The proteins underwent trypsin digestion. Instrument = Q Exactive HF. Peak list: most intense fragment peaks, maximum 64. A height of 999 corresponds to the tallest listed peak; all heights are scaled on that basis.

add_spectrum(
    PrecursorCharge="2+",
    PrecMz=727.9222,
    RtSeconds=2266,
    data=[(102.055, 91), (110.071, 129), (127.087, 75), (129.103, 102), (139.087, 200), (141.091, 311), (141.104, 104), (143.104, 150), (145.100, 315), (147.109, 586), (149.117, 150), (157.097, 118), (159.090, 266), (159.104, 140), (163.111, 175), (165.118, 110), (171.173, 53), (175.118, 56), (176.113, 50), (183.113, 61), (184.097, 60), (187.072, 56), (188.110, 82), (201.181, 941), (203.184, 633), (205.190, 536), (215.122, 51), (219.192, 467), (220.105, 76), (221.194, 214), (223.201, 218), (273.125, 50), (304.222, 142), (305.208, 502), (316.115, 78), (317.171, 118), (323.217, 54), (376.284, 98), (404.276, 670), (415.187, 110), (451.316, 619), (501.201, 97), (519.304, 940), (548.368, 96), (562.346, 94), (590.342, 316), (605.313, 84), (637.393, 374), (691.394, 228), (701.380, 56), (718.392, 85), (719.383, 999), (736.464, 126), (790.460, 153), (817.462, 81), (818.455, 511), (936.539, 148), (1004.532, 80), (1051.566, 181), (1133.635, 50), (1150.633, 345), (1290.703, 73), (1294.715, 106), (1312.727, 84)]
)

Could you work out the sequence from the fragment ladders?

Taking the precursor at m/z 727.9222 with its charge of 2+, we get a neutral mass of 1453.830 Da.

y series, reading in from the C-terminus, initial value water plus a proton (19.018):
y1 451.316: +432.298 = K(+304.21)
y2 637.393: +186.077 = W
y3 736.464: +99.071 = V
y5 936.539: +200.075 = possibly A + E (order not shown)
y6 1051.566: +115.027 = D
Step from the final y ion to the whole peptide (MH+): 403.27 = V with the terminal +304.21

b ladder, read from the N-terminal end, beginning with a proton (1.007):
b1 404.276: +403.269 = V with the terminal +304.21
b2 519.304: +115.028 = D
b3 590.342: +71.038 = A
b4 719.383: +129.041 = E
b5 818.455: +99.072 = V
b6 1004.532: +186.077 = W
How far from the last b ion to MH+ minus water? 432.29 = K(+304.21)

Matched to [iTRAQ8plex]-VDAEVWK[iTRAQ8plex], 1453.839 Da calc.

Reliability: confident, 99%
Explained peaks: {"y(1)": 451.316, "y(2)": 637.393, "y(3)": 736.464, "y(5)": 936.539, "y(6)": 1051.566, "b(1)": 404.276, "b(2)": 519.304, "b(3)": 590.342, "b(4)": 719.383, "b(5)": 818.455, "b(6)": 1004.532, "b(4)-H2O": 701.380, "a(1)": 376.284, "a(3)": 562.346, "a(4)": 691.394, "a(5)": 790.460, "imm(E)": 102.055, "imm(W)": 159.090}